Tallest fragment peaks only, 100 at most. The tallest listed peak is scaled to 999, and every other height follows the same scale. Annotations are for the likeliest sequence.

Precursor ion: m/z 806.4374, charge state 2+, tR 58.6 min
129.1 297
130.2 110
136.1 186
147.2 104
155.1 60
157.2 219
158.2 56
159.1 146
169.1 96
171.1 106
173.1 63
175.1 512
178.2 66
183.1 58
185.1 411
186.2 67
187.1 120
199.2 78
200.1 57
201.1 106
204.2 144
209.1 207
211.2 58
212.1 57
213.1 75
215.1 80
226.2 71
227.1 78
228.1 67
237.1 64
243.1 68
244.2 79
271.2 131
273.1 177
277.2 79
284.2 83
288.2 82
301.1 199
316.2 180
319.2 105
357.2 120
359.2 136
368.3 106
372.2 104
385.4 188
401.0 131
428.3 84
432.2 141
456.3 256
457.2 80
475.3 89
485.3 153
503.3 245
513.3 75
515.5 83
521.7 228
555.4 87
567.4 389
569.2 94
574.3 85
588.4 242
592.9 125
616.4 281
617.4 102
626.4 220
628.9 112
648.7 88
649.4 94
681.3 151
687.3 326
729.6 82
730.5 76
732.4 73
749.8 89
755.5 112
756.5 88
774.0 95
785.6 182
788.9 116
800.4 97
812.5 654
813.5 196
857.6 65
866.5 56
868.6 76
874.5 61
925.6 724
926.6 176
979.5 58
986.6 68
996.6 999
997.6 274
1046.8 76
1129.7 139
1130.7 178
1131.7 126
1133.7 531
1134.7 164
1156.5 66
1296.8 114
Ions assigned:
175.1  y1 +R
385.4  y3 +PI
456.3  y4 +A
555.4  y5 +V
626.4  y6 +A
755.5  y7 +E
812.5  y8 +G
925.6  y9 +L
996.6  y10 +A
1133.7  y11 +H
567.4  y11++
1296.8  y12 +Y
185.1  b2 +IA
316.2  b3 +M
616.4  b5 +YH
687.3  b6 +A
800.4  b7 +L
857.6  b8 +G
986.6  b9 +E
1156.5  b11 +AV
271.2  y2-NH3
368.3  y3-NH3
979.5  y10-NH3
588.4  a5
157.2  a2 or y1-H2O
288.2  y2 or a3
136.1  imm Y
457.2  y4 M+1
617.4  b5 M+1
813.5  y8 M+1
926.6  y9 M+1
997.6  y10 M+1
1134.7  y11 M+1
First choice: IAMYHALGEAVAPIR
Estimated probability: 0.99
Chemical formula: C73H118N20O19S
Precursor error: -0.0 ppm
Bonds covered: 12 of 14
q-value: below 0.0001

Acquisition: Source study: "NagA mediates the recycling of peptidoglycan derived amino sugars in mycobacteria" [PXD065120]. Source organism: Mycolicibacterium smegmatis. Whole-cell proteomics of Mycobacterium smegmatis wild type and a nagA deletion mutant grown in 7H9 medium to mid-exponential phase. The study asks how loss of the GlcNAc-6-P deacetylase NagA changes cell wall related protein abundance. Peptides were generated by digestion with trypsin. Data acquired on Orbitrap Fusion. Fragment tolerance: 0.5 m/z.